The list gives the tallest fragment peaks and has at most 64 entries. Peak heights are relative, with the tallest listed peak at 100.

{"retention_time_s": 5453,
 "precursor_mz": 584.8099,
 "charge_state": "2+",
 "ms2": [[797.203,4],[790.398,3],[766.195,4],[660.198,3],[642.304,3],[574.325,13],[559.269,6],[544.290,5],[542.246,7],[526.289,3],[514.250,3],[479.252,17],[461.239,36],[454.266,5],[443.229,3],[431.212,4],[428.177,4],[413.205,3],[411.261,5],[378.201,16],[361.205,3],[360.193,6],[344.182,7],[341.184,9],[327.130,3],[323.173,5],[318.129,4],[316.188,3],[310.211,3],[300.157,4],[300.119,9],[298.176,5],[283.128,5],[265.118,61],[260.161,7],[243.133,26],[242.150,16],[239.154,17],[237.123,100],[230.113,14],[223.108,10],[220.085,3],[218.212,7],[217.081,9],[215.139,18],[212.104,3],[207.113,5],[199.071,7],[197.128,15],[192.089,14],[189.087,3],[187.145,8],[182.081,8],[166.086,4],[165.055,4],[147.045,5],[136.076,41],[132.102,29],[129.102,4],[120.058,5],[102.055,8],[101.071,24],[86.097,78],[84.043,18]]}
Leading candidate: TYLTITDTQL
Conf.: 0.99
Monoisotopic mass: 1167.6023 Da | Error: +2.5 ppm | Share of listed intensity explained: 77% | Bond coverage: 6 of 9 | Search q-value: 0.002 | From protein: RRP12-like protein (RRP12, Q5JTH9) | Protein's organism: Homo sapiens | Observed mass: 1167.605 Da
Peak labels:
mz,ion
84.043,imm Q-NH3
86.097,imm L/I
101.071,imm Q
132.102,y1
136.076,imm Y
187.145,int. LT-CO
189.087,int. TD-CO
197.128,int. LT-H2O
199.071,int. TD-H2O
212.104,int. TQ-H2O
215.139,int. LT
217.081,int. TD
230.113,int. TQ
237.123,a2
242.150,y2-H2O
243.133,y2-NH3
260.161,y2
265.118,b2
298.176,int. TIT-H2O
300.119,int. TDT-H2O
316.188,int. TIT
318.129,int. TDT
344.182,y3-NH3
360.193,b3-H2O
361.205,y3
378.201,b3
431.212,int. TITD
461.239,b4-H2O
479.252,b4
559.269,y5-H2O
574.325,b5-H2O
790.398,b7-H2O

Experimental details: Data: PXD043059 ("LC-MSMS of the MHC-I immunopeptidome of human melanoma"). Organism(s): Homo sapiens. The sample: extract: MHC class I immunoprecipitated peptides. Keep in mind that nobody digested this sample with a protease before measuring it. MS used: orbitrap.